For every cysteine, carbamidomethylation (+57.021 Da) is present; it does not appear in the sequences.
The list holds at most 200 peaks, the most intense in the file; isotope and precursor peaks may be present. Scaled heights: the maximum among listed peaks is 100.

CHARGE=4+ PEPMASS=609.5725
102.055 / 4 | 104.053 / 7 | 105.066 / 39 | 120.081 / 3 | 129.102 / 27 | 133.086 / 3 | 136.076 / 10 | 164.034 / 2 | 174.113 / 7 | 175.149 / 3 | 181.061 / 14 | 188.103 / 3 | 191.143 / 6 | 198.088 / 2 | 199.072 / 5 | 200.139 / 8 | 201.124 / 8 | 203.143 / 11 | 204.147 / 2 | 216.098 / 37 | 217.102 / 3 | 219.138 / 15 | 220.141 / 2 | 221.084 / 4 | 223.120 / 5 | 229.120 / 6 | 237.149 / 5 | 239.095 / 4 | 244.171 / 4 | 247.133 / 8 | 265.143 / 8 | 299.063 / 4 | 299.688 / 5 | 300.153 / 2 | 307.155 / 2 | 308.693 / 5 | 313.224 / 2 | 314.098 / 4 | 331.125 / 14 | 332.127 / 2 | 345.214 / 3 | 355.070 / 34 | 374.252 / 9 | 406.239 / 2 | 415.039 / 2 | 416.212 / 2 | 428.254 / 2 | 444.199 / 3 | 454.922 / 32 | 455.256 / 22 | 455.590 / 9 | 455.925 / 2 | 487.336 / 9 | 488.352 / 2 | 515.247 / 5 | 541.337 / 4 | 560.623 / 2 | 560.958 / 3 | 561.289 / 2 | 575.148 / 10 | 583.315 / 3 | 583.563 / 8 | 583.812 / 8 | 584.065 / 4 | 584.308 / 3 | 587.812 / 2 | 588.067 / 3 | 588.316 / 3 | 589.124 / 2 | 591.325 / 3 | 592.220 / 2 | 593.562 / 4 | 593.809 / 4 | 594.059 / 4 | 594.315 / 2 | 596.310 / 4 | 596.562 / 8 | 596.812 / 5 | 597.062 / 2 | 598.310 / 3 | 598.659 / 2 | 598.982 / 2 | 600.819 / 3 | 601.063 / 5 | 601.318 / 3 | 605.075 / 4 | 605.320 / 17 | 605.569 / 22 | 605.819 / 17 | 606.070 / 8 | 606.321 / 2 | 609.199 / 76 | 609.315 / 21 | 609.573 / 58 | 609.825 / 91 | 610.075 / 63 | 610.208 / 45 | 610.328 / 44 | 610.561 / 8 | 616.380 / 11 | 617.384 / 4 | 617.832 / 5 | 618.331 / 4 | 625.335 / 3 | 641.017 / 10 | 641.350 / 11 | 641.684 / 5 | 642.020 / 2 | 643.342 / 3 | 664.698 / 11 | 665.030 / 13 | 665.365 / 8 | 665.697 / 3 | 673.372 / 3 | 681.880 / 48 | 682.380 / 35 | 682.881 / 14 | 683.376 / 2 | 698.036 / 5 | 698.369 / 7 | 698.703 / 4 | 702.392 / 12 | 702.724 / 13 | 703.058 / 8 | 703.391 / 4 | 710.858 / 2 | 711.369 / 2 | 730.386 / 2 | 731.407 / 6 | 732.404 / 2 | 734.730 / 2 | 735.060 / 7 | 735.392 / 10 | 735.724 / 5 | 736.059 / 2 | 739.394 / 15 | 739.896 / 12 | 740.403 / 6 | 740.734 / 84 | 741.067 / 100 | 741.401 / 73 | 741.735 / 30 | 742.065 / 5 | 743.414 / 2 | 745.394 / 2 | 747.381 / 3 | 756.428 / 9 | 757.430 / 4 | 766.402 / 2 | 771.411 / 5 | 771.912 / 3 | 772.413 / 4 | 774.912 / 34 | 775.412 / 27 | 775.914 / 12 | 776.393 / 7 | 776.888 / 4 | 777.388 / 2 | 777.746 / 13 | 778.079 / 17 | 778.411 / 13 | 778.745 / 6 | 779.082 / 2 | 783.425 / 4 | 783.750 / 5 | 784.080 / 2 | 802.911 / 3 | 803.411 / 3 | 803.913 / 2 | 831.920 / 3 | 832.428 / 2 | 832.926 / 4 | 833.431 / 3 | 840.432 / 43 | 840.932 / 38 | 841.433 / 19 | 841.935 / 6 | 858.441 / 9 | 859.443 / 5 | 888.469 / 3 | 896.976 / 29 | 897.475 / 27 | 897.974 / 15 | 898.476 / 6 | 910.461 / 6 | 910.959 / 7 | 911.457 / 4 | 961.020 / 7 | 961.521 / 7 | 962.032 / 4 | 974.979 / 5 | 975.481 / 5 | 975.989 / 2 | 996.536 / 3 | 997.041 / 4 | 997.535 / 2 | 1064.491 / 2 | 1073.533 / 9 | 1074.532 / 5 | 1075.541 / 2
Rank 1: SQDLAKIMADIRAQYDELARK
Confidence in the match: 99%
PTMs: none
Formula: C104H175N31O34S
Precursor mass error: -1.2 ppm
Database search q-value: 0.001
From protein: Keratin, type I cytoskeletal 18 (KRT18, P05783)
Taxon: Homo sapiens
Neutral mass: 2434.261 Da
Residues the ladder does not order: R12-Q14, A19-K21
Peak assignments:
y3: 374.25
y4: 487.34
y4++: 244.17
y5: 616.38
y5++: 308.69
y6: 731.41
y10++: 625.34
y11++: 681.88
y11+++: 454.92
y12++: 739.39
y13++: 774.91
y14++: 840.43
y14+++: 560.62
y15++: 896.98
y16++: 961.02
y16+++: 641.02
y17++: 996.54
y17+++: 664.70
y18+++: 702.39
y19+++: 740.73
y20+++: 783.43
b2: 216.10
b3: 331.13
b5: 515.25
b6: 643.34
b7: 756.43
b10: 1073.53
b11++: 593.81
b14++: 771.41
b16++: 910.46
b17++: 974.98
y1-H2O: 129.10
y5-H2O++: 299.69
y11-NH3++: 673.37
y12-H2O++: 730.39
y13-NH3++: 766.40
y14-NH3++: 831.92
y15-NH3++: 888.47
b2-H2O: 198.09
b2-NH3: 199.07
b3-NH3: 314.10
a2: 188.10
precursor-H2O++++: 605.08
precursor-NH3++++: 605.32
precursor++++: 609.57
internal AK: 200.14
internal DL-CO: 201.12
internal DL: 229.12
internal LAK: 313.22
internal DLAK: 428.25
imm E: 102.06
imm M: 104.05
imm Y: 136.08
b2 M+1: 217.10
b3 M+1: 332.13
y11+++ M+1: 455.26
y11+++ M+2: 455.59
y11+++ M+3: 455.93
y14+++ M+1: 560.96
y14+++ M+2: 561.29
b11++ M+1: 594.32
precursor-NH3++++ M+1: 605.57
precursor-NH3++++ M+2: 605.82
precursor-NH3++++ M+3: 606.07
precursor++++ M+1: 609.83
precursor++++ M+2: 610.08
precursor++++ M+3: 610.33
y5 M+1: 617.38
y16+++ M+1: 641.35
y16+++ M+2: 641.68
y16+++ M+3: 642.02
y17+++ M+1: 665.03
y17+++ M+2: 665.37
y17+++ M+3: 665.70
y11++ M+1: 682.38
y11++ M+2: 682.88
y18+++ M+1: 702.72
y18+++ M+2: 703.06
y18+++ M+3: 703.39
y6 M+1: 732.40
y12++ M+1: 739.90
y12++ M+2: 740.40
y19+++ M+1: 741.07
y19+++ M+2: 741.40
y19+++ M+3: 741.74
b7 M+1: 757.43
b14++ M+1: 771.91
b14++ M+2: 772.41
y13++ M+1: 775.41
y13++ M+2: 775.91
y14-NH3++ M+1: 832.43
y14-NH3++ M+2: 832.93
y14-NH3++ M+3: 833.43
y14++ M+1: 840.93
y14++ M+2: 841.43
y14++ M+3: 841.94
y15++ M+1: 897.48
y15++ M+2: 897.97
y15++ M+3: 898.48
b16++ M+1: 910.96
b16++ M+2: 911.46
y16++ M+1: 961.52
b17++ M+1: 975.48
b17++ M+2: 975.99
y17++ M+1: 997.04
y17++ M+2: 997.54
b10 M+1: 1074.53
b10 M+2: 1075.54

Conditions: The sample derives from Homo sapiens. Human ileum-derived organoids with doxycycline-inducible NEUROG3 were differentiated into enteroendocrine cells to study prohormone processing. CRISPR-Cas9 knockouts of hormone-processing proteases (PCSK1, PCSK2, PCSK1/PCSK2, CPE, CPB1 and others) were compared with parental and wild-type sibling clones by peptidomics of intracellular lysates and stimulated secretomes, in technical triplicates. No protease was added before measurement. Acquired on Orbitrap Exploris 480.